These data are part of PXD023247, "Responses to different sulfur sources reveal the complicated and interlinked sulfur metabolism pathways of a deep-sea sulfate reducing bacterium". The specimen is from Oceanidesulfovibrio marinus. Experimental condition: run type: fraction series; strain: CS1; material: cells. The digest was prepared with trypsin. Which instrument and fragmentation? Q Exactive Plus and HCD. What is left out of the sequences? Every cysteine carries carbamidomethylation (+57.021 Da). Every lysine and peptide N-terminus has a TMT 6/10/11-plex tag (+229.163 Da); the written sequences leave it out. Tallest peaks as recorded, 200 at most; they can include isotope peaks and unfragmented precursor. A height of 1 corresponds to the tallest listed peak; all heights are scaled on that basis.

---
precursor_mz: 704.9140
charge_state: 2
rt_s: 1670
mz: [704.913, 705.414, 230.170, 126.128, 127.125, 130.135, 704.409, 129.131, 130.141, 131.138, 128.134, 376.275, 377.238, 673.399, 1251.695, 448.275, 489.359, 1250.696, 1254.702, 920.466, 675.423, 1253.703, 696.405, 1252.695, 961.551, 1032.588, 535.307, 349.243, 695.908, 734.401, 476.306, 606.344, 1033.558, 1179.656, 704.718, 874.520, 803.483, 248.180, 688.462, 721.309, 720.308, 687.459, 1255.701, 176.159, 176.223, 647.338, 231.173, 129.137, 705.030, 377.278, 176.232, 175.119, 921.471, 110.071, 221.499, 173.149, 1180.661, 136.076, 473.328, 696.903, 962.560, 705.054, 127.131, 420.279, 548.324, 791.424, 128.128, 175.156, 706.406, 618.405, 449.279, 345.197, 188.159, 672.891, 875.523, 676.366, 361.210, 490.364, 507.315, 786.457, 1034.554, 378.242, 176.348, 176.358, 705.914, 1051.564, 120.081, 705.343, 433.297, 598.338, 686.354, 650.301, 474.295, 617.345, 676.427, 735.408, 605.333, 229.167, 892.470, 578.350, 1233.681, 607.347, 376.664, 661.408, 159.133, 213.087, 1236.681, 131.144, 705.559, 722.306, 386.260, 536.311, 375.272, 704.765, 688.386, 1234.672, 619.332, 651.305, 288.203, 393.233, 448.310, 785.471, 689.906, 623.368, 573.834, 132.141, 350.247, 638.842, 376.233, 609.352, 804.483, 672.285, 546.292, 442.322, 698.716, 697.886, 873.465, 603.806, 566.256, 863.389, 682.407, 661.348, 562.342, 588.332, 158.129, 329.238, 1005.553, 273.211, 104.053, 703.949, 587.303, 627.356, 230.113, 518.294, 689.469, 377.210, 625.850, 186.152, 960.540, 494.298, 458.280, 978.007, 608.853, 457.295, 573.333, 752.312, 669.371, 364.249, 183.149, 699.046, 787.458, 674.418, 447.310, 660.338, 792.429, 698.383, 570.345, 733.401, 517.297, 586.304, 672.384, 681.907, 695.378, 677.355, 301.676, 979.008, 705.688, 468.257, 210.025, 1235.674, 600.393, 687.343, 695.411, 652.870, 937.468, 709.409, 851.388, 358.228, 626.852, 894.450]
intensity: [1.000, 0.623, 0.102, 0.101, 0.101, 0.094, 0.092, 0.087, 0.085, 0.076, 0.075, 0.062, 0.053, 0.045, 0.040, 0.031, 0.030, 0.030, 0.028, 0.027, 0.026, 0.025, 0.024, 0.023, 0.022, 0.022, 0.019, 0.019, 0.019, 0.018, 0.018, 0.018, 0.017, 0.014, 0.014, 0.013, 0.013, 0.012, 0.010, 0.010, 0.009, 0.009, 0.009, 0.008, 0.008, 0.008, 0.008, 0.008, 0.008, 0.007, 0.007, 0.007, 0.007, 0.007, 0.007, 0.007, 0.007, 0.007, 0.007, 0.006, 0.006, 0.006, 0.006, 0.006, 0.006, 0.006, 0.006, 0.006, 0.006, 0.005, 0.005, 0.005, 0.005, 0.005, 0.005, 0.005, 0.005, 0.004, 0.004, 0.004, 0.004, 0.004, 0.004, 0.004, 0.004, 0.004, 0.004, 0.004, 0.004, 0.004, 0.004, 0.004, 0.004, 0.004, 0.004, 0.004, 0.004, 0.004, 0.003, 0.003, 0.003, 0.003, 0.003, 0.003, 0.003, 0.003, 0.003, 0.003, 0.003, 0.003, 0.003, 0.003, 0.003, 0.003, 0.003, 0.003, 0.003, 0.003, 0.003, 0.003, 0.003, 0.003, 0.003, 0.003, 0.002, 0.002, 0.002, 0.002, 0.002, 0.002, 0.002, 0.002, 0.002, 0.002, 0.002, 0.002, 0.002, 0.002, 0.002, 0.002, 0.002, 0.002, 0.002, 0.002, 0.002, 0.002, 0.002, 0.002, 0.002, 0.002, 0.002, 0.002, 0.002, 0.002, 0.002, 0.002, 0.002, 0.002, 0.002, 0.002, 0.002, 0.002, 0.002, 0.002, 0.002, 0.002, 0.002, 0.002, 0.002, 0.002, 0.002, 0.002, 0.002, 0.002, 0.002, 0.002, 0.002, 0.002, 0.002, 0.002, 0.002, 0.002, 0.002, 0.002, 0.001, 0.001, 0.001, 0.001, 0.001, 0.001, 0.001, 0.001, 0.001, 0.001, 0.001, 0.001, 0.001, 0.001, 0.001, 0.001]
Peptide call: FASAQGEIK, 99%
Chemical formula: C58[13C]8H107N13[15N]2O18 | Monoisotopic mass: 1407.8128 Da | Precursor error: +0.5 ppm | Explained intensity: 63% | Cleavages seen: 8 of 8
Assigned peaks: 704.913 = prec^2, 230.170 = intact tag, 126.128 = reporter, 127.125 = reporter, 130.135 = reporter, 129.131 = reporter, 130.141 = reporter, 131.138 = reporter, 128.134 = reporter, 376.275 = y1, 377.238 = b1, 448.275 = b2, 489.359 = y2, 920.466 = b7, 675.423 = y4, 696.405 = prec-17^2, 961.551 = y7, 1032.588 = y8, 535.307 = b3, 349.243 = a1, 695.908 = prec-18^2, 734.401 = b5, 606.344 = b4, 1033.558 = b8, 874.520 = y6, 803.483 = y5, 231.173 = intact tag iso1, 129.137 = reporter, 921.471 = b7 iso1, 696.903 = prec-17^2 iso1, 962.560 = y7 iso1, 127.131 = reporter, 420.279 = a2, 791.424 = b6, 128.128 = reporter, 706.406 = a5, 618.405 = y3, 449.279 = b2 iso1, 875.523 = y6 iso1, 490.364 = y2 iso1, 507.315 = a3, 786.457 = y5-17, 1034.554 = b8 iso1, 378.242 = b1 iso1, 120.081 = imm F, 676.427 = y4 iso1, 735.408 = b5 iso1, 892.470 = a7, 578.350 = a4, 607.347 = b4 iso1, 131.144 = reporter, 536.311 = b3 iso1, 785.471 = y5-18, 132.141 = reporter iso1, 350.247 = a1 iso1, 804.483 = y5 iso1, 588.332 = b4-18, 1005.553 = a8, 230.113 = int. ASA, 787.458 = y5-17 iso1, 792.429 = b6 iso1, 517.297 = b3-18, 600.393 = y3-18